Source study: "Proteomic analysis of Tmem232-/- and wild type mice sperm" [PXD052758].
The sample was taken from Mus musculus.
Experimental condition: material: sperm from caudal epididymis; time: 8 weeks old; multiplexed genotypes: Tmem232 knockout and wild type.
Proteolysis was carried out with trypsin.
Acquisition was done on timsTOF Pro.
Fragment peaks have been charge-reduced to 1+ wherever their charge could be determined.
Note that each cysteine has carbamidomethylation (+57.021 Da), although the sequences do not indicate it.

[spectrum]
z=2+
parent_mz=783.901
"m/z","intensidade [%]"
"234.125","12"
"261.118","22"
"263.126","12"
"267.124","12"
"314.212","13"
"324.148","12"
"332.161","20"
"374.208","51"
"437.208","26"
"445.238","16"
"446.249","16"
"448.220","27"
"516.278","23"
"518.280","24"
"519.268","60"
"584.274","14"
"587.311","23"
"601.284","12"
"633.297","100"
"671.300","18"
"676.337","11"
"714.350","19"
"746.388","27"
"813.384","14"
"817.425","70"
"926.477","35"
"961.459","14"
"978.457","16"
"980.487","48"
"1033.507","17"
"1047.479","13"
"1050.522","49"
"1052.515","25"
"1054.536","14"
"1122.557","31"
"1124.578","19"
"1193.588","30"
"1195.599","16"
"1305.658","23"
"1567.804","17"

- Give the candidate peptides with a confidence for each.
  PYLAAAYALDHFSK (almost certain)

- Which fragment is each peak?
  633.297	y5+
817.425	y7+
374.208	b3+
980.487	y8+
1122.557	y10+
1193.588	y11+
746.388	y6+
518.280	y4+
516.278	b5+
587.311	b6+
1033.507	y9-H2O+
445.238	b4+

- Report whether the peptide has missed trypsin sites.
  No.

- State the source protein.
  Peroxisomal acyl-coenzyme A oxidase 3 (Acox3, Q9EPL9), residues 358 to 371.

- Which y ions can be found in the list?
  y4, y5, y6, y7, y8, y10 and y11.